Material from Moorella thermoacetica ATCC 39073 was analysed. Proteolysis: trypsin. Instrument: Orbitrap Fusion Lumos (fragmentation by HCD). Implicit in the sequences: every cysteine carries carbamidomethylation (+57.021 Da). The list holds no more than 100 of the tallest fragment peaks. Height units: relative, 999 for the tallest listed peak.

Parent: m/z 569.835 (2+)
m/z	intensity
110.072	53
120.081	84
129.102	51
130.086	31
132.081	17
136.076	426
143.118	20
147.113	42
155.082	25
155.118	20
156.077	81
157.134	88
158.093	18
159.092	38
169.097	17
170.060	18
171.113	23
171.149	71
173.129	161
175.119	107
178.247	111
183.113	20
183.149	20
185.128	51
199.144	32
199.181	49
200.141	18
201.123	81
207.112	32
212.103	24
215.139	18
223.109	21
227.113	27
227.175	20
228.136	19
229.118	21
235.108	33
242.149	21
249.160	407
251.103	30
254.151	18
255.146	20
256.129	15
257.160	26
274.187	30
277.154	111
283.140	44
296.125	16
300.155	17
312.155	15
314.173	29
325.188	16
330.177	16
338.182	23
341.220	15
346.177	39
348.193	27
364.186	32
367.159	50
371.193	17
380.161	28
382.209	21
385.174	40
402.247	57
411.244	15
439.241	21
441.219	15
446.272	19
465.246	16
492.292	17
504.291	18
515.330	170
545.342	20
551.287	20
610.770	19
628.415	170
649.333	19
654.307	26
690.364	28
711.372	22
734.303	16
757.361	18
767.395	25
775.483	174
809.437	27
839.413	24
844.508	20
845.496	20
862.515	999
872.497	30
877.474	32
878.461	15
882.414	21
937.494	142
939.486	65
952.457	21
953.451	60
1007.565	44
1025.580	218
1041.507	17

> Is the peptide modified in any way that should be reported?
No, nothing to report.

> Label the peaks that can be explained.
862.515 = y7+, 136.076 = Imm-Y, 249.160 = a2+, 1025.580 = y8+, 775.483 = y6+, 628.415 = y5+, 515.330 = y4+, 277.154 = b2+, 175.119 = y1+, 120.081 = Imm-F, 402.247 = y3+, 199.181 = internal-LL-CO, 1007.565 = y8-H2O+, 346.177 = b3-H2O+, 235.108 = internal-SF, 364.186 = b3+, 207.112 = internal-SF-CO, 251.103 = internal-YS, 274.187 = y2+, 348.193 = internal-SFL, 257.160 = y2-NH3+, 223.109 = internal-YS-CO, 242.149 = internal-LQ, 227.175 = internal-LL, 844.508 = y7-H2O+, 845.496 = y7-NH3+, 228.136 = internal-QV, 200.141 = internal-QV-CO, 158.093 = y1-NH3+, 504.291 = y8-H2O++, 341.220 = internal-LQV

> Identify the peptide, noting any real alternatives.
IYSFLLQVR
How sure: 99%

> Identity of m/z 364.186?
m/z 364.186 is assigned as b3+, that is, the first 3 residues (IYS), charge 1+.

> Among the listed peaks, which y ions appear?
y1, y2, y3, y4, y5, y6, y7 and y8.

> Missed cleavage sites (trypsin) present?
It has none.

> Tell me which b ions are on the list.
b2 and b3.